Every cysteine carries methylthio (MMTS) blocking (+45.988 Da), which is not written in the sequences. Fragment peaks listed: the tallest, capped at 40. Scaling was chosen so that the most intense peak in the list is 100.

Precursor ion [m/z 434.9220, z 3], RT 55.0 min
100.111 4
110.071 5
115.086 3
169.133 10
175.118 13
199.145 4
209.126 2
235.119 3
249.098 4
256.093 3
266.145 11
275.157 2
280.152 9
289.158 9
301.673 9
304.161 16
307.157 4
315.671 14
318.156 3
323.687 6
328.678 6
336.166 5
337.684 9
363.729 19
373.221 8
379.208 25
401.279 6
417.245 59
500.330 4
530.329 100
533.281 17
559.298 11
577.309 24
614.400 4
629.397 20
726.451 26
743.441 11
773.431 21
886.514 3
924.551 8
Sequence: LQHPTPVLLER
Certainty: secure
Other contenders: none in contention
Theoretical neutral mass: 1301.7456 Da | Explained intensity: 77% | Backbone bonds with an ion: 7 of 10 | Observed mass: 1301.744 Da | Stretches of unproven order: L1-H3, P4-T5
Fragment matches:
100.111 4 n/a
110.071 5 H immonium
115.086 3 n/a
169.133 10 n/a
175.118 13 y1
199.145 4 n/a
209.126 2 y3++
235.119 3 internal HP
249.098 4 n/a
256.093 3 n/a
266.145 11 n/a
275.157 2 n/a
280.152 9 b5-H2O++
289.158 9 b5++
301.673 9 n/a
304.161 16 y2
307.157 4 n/a
315.671 14 n/a
318.156 3 internal HPT-H2O
323.687 6 n/a
328.678 6 b6-H2O++
336.166 5 internal HPT
337.684 9 b6++
363.729 19 y6++
373.221 8 n/a
379.208 25 b3
401.279 6 n/a
417.245 59 y3
500.330 4 n/a
530.329 100 y4
533.281 17 n/a
559.298 11 b5-H2O
577.309 24 b5
614.400 4 n/a
629.397 20 y5
726.451 26 y6
743.441 11 n/a
773.431 21 b7
886.514 3 b8
924.551 8 y8

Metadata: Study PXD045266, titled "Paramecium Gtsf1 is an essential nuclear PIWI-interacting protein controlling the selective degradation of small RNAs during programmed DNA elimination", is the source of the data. Species of origin: Paramecium triaurelia. The sample: strain: 51; material: whole cells; time: about 1.5 h before onset of autogamy; extract: anti-FLAG immunoprecipitation. Proteolytic enzyme: trypsin. Source instrument: LTQ Orbitrap Elite.